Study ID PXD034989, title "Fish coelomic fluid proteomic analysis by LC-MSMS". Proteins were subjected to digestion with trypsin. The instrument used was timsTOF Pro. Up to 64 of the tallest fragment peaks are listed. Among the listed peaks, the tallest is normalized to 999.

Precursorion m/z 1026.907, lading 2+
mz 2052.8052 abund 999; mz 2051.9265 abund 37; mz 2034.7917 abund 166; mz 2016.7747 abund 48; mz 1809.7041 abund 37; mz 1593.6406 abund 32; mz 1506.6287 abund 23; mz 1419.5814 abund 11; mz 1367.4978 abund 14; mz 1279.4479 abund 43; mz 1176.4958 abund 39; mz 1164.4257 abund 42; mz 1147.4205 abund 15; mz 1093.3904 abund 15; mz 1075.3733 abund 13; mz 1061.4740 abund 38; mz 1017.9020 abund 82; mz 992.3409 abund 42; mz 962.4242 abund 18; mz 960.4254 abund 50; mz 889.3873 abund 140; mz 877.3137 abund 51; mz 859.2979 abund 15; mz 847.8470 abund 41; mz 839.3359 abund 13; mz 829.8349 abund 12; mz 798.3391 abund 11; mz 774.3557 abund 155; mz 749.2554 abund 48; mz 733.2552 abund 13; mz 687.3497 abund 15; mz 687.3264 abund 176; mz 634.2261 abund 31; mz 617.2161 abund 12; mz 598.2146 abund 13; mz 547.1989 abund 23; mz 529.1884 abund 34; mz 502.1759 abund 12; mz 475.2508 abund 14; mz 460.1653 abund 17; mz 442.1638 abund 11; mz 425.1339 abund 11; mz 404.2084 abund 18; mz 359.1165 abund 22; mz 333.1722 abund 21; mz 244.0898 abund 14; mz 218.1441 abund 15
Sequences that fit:
- DQDTSSDQDTADSPDAADAK 99%
Modifications: none; Matched intensity: 85%; Backbone bonds with an ion: 15 of 19; Stretches of unproven order: D1-Q2, P14-D15, D18-K20
What each peak is:
mz 2052.8052 abund 999 parent; mz 2051.9265 abund 37 none; mz 2034.7917 abund 166 none; mz 2016.7747 abund 48 none; mz 1809.7041 abund 37 y18; mz 1593.6406 abund 32 y16; mz 1506.6287 abund 23 y15; mz 1419.5814 abund 11 y14; mz 1367.4978 abund 14 none; mz 1279.4479 abund 43 b12; mz 1176.4958 abund 39 y12; mz 1164.4257 abund 42 b11; mz 1147.4205 abund 15 none; mz 1093.3904 abund 15 b10; mz 1075.3733 abund 13 b10-H2O; mz 1061.4740 abund 38 y11; mz 1017.9020 abund 82 parent-H2O²⁺; mz 992.3409 abund 42 b9; mz 962.4242 abund 18 none; mz 960.4254 abund 50 y10; mz 889.3873 abund 140 y9; mz 877.3137 abund 51 b8; mz 859.2979 abund 15 b8-H2O; mz 847.8470 abund 41 y17²⁺; mz 839.3359 abund 13 y17-NH3²⁺; mz 829.8349 abund 12 none; mz 798.3391 abund 11 none; mz 774.3557 abund 155 y8; mz 749.2554 abund 48 b7; mz 733.2552 abund 13 none; mz 687.3497 abund 15 none; mz 687.3264 abund 176 y7; mz 634.2261 abund 31 b6; mz 617.2161 abund 12 none; mz 598.2146 abund 13 none; mz 547.1989 abund 23 b5; mz 529.1884 abund 34 b5-H2O; mz 502.1759 abund 12 none; mz 475.2508 abund 14 y5; mz 460.1653 abund 17 b4; mz 442.1638 abund 11 b4-H2O; mz 425.1339 abund 11 none; mz 404.2084 abund 18 y4; mz 359.1165 abund 22 b3; mz 333.1722 abund 21 y3; mz 244.0898 abund 14 b2; mz 218.1441 abund 15 none